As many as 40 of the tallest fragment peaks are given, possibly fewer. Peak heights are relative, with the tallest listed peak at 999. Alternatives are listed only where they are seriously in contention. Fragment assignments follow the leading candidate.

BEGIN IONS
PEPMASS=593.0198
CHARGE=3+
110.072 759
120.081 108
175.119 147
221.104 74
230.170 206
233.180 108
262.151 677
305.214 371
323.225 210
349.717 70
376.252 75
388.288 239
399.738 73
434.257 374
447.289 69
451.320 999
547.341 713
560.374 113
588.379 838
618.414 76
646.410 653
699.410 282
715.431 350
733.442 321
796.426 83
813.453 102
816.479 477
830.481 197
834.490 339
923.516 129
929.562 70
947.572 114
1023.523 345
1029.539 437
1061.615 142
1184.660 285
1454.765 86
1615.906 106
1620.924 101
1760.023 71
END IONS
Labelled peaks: 451.320 [y1+ +K[TMTpro]], 588.379 [y2+ +H], 830.481 [y4+ +NQ], 434.257 [b1+ +[TMTpro]-E], 547.341 [b2+ +L], 646.410 [b3+ +V], 733.442 [b4+ +S], 834.490 [b5+ +T], 947.572 [b6+ +L], 1061.615 [b7+ +N], 699.410 [y3-NH3+], 813.453 [y4-NH3+], 715.431 [b4-H2O+], 816.479 [b5-H2O+], 929.562 [b6-H2O+], 618.414 [a3+], 110.072 [Imm-H], 305.214 [tag ion]
Putative IDs:
#1 [TMTpro]-ELVSTLNQHK[TMTpro] (confidence 0.99)
Mods: a TMTpro tag on the N-terminus and a TMTpro tag on K10
Molecular formula: C66[13C]14H135N17[15N]4O23
Calculated monoisotopic mass: 1776.0391 Da
Matched intensity: 65%
Backbone bonds with an ion: 9 of 9
Species: Python bivittatus
Neutral mass: 1776.038 Da
Residues the ladder does not order: none

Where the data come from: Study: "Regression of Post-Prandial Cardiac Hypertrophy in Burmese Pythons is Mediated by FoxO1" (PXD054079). The sample was prepared from Python bivittatus. The sample: material: heart ventricle tissue; mixed: pooled feeding timepoints (TMT multiplex). The digestion used trypsin. The measurements were made on Q Exactive HF-X. Charge deconvolution was applied to those fragments whose charge was readable.